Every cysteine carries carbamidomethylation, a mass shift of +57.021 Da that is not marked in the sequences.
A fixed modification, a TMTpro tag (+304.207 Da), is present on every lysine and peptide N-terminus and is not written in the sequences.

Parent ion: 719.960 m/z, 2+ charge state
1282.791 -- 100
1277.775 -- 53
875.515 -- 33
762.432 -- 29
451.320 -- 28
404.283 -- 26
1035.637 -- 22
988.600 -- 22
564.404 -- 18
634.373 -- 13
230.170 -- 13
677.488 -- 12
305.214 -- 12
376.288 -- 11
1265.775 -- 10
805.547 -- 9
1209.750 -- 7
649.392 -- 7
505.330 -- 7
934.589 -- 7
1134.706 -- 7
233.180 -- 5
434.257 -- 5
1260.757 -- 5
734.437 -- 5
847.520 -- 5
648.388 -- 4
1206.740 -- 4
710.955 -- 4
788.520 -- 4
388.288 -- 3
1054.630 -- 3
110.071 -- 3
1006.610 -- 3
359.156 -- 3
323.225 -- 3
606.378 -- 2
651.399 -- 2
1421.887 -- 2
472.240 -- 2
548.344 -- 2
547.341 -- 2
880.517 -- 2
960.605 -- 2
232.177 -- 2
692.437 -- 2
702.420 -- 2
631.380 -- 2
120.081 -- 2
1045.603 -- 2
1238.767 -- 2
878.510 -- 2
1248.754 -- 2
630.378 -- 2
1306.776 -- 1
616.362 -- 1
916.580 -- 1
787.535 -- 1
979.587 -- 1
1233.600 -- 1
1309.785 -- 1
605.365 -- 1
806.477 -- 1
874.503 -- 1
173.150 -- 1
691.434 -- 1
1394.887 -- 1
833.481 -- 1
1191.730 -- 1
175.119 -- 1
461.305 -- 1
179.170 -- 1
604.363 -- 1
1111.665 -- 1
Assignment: VTEQLLK
Assignment confidence: 50%
Close rivals: VTEQIIK 50%
Measured neutral mass: 1437.905 Da
Identified fragments under the best match:
mz,ion
875.515,b5
762.432,b4
451.320,y1
404.283,b1
1035.637,y6
988.600,b6
564.404,y2
634.373,b3
677.488,y3
305.214,whole tag
376.288,a1
805.547,y4
505.330,b2
934.589,y5
734.437,a4
847.520,a5
710.955,precursor-H2O²⁺
788.520,y4-NH3
359.156,internal TEQ
606.378,a3
472.240,internal TEQL
960.605,a6
616.362,b3-H2O
916.580,y5-H2O
787.535,y4-H2O

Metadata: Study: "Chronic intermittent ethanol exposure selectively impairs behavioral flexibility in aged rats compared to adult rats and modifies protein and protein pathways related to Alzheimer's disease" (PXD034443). Sampled organism(s): Rattus norvegicus. Conditions of this sample: material: hippocampus; time: young adult (8 weeks old at start); tmt mix: ethanol gavage and water gavage rats; fraction: 8. For digestion, trypsin was used. Acquired on Q Exactive HF.